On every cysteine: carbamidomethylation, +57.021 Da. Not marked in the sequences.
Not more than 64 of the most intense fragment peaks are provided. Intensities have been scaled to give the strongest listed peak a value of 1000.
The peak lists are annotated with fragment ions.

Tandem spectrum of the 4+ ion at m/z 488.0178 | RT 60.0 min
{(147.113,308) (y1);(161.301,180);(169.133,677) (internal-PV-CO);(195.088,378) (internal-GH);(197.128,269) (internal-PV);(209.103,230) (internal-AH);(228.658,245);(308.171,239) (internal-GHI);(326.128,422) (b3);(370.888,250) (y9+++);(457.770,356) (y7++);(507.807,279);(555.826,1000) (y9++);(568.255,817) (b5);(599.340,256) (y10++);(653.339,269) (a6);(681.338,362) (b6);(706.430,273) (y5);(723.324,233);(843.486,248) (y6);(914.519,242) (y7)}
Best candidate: MGHIELASPVAHIWFLK (99%)
Mods: none; Theoretical neutral mass: 1948.0393 Da; Precursor error: +1.4 ppm; Matched intensity: 88%; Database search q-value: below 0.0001; Protein match: DNA-directed RNA polymerase subunit beta' (rpoC, Q9AAU1); Organism: Caulobacter vibrioides; Measured neutral mass: 1948.042 Da

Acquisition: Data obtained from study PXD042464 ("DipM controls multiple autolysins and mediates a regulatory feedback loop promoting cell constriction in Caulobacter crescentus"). The biological material was derived from Caulobacter vibrioides. Experimental condition: strain: NA1000 derivative; material: cells; extract: anti-FLAG co-immunoprecipitation after formaldehyde crosslinking. The protease used was trypsin. Spectra were acquired by HCD fragmentation; the instrument was Q Exactive Plus.